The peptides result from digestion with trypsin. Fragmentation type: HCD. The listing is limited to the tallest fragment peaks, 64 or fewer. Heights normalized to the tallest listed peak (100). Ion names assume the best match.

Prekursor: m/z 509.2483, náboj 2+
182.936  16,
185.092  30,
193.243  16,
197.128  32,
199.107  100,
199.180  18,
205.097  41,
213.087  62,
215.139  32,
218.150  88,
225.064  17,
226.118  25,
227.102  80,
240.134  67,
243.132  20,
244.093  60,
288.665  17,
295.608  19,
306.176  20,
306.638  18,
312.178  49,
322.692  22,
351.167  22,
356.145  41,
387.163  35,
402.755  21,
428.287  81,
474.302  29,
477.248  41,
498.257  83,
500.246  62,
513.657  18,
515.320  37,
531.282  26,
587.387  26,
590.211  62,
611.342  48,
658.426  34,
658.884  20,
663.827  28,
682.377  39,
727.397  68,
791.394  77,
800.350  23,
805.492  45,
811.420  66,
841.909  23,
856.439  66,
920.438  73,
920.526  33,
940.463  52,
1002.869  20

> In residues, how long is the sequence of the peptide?
It contains 9 residues.

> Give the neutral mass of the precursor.
It comes to 1016.482 Da, via (m/z − 1.00728) × 2.

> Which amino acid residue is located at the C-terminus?
It is lysine (K).

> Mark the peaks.
199.107 [a2] | 218.150 [y2] | 428.287 [y4] | 227.102 [b2] | 791.394 [y7] | 920.438 [y8] | 727.397 [y7-CH4SO] | 856.439 [y8-CH4SO] | 590.211 [b5] | 500.246 [precursor-H2O^2+] | 356.145 [b3] | 477.248 [precursor-CH4SO^2+] | 515.320 [y5] | 800.350 [b7]

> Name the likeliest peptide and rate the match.
1. PEEM(ox)SPLAK, probability 99%

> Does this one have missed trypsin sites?
Zero.

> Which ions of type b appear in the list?
b2, b3, b5 and b7.

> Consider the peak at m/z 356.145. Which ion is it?
The ion observed at m/z 356.145 is b3. It represents the first 3 residues (PEE), charge 1+.

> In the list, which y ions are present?
y2, y4, y5, y7 and y8.